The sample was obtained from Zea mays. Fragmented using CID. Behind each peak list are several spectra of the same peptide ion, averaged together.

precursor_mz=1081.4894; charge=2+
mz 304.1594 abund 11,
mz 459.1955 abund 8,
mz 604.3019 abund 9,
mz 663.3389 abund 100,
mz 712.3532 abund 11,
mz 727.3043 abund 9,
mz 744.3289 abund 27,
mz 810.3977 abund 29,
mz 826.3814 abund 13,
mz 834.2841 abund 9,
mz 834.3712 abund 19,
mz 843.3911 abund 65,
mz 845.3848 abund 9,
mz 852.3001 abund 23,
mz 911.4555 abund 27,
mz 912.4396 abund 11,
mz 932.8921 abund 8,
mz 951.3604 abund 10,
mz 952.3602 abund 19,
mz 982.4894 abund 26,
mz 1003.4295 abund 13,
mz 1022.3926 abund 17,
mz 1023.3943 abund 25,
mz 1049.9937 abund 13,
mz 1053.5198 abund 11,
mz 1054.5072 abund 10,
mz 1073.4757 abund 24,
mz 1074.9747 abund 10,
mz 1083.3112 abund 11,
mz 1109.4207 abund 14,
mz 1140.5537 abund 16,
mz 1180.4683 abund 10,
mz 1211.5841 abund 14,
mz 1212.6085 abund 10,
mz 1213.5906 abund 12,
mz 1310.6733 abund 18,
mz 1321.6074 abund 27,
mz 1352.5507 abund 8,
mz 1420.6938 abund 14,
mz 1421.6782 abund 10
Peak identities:
304.1594,y(2)
663.3389,y(5)
810.3977,y(6)
911.4555,y(7)
982.4894,y(8)
1053.5198,y(9)
1140.5537,y(10)
1211.5841,y(11)
1310.6733,y(12)
1003.4295,y(18)++
459.1955,b(5)
852.3001,b(8)
951.3604,b(9)
1022.3926,b(10)
1109.4207,b(11)
1180.4683,b(12)
1352.5507,b(14)
843.3911,y(15)-H2O++
834.2841,b(8)-H2O
1054.5072,y(9) M+1
Candidates, best first:
1) GVAAC(cam)DMM(ox)VASAATFPYVER - 0.60
2) GVAAC(cam)DM(ox)MVASAATFPYVER - 0.40
Localization is not certain.